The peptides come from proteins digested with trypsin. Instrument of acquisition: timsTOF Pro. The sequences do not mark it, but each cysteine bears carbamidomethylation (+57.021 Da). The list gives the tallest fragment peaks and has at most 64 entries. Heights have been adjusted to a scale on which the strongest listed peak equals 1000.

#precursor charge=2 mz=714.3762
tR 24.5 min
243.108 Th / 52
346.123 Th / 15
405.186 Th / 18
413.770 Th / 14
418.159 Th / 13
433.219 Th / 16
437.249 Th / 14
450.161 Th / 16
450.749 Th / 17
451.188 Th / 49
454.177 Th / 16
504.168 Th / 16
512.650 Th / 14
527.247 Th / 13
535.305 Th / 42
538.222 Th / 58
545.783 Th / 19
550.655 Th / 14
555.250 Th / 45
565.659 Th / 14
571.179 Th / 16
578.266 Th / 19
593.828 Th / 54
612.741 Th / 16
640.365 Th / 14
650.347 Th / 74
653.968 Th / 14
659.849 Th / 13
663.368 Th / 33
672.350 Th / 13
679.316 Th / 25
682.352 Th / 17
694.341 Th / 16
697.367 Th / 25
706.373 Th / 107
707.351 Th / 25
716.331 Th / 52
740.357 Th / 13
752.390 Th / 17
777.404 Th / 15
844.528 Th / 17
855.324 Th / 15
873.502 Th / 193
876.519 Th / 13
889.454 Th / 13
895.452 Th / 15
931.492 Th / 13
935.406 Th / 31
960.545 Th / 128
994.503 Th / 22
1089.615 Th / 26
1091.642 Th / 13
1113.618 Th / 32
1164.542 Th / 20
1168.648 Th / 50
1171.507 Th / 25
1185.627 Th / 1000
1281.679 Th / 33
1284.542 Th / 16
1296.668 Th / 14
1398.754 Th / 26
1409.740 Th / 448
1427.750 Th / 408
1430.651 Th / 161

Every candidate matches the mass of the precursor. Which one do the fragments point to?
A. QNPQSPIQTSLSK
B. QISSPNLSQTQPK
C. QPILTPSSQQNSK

QNPQSPIQTSLSK, option A. Compare the matched b and y ions: 10 for A, 1 for B and 1 for C.

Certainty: 99%
Peak identities:
b2 243.108
y8^2 437.249
b4-17 451.188
y5 535.305
b5-17 538.222
b5 555.250
int(PIQTSL) 640.365
y12^2 650.347
y6 663.368
y8 873.502
y9 960.545
b9 994.503
y11 1185.627
y12-18 1281.679
precursor 1427.750